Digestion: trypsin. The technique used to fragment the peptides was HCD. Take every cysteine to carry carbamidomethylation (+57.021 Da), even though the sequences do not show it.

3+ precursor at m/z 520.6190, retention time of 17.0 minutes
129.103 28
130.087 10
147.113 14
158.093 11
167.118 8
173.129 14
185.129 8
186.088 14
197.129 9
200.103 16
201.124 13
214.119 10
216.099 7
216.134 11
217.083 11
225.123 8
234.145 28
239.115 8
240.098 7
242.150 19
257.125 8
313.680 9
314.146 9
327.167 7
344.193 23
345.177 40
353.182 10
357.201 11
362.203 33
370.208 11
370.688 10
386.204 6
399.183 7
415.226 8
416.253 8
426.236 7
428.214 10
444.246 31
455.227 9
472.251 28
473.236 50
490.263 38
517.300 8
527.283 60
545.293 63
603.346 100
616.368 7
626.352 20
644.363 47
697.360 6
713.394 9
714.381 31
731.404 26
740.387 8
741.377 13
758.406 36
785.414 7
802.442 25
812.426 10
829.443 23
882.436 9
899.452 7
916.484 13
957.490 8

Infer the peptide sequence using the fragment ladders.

Taking the precursor at m/z 520.6190 with its charge of 3+, we get a neutral mass of 1558.835 Da.

Reading from the C-terminal end, the y series starts at water plus a proton (19.018):
y1 147.113: +128.095 = K
y2 234.145: +87.032 = S
y3 362.203: +128.058 = Q
y4 490.263: +128.060 = Q
y5 603.346: +113.083 = L/I
y6 731.404: +128.058 = Q
y7 802.442: +71.038 = A
y8 916.484: +114.042 = N
Intact peptide (MH+) less the final y ion: 643.36 = a gap, left open

Here is the b series, read from the N-terminus and starting from a proton (1.007):
b2 216.134: +215.127 = possibly K + S (order not shown)
b3 345.177: +129.043 = E
b4 444.246: +99.069 = V
b5 545.293: +101.047 = T
b6 644.363: +99.070 = V
b7 758.406: +114.043 = N
b8 829.443: +71.037 = A

Partial sequence: (215.127 Da)EVTVNAQLQQSK. Any L could be I.

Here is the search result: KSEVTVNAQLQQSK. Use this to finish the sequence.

215.127: KS, 215.127 by calculation
The whole peptide comes to 1558.831 Da, against 1558.835 measured.

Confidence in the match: 99%
Assigned peaks:
* 129.103 = y1-H2O
* 130.087 = y1-NH3
* 147.113 = y1
* 158.093 = NA-CO internal
* 173.129 = VT-CO internal
* 186.088 = NA internal
* 200.103 = AQ internal
* 201.124 = VT internal
* 214.119 = VN internal
* 216.099 = QS internal
* 216.134 = b2
* 217.083 = SE internal
* 234.145 = y2
* 242.150 = QL internal
* 257.125 = QQ internal
* 313.680 = b6-H2O++
* 314.146 = NAQ internal
* 327.167 = b3-H2O
* 344.193 = y3-H2O
* 345.177 = b3
* 357.201 = y6-H2O++
* 362.203 = y3
* 370.208 = QLQ internal
* 386.204 = TVNA internal
* 415.226 = b8++
* 416.253 = a4
* 426.236 = b4-H2O
* 444.246 = b4
* 472.251 = y4-H2O
* 473.236 = y4-NH3
* 490.263 = y4
* 517.300 = a5
* 527.283 = b5-H2O
* 545.293 = b5
* 603.346 = y5
* 616.368 = a6
* 626.352 = b6-H2O
* 644.363 = b6
* 713.394 = y6-H2O
* 714.381 = y6-NH3
* 731.404 = y6
* 740.387 = b7-H2O
* 741.377 = b7-NH3
* 758.406 = b7
* 785.414 = y7-NH3
* 802.442 = y7
* 829.443 = b8
* 899.452 = y8-NH3
* 916.484 = y8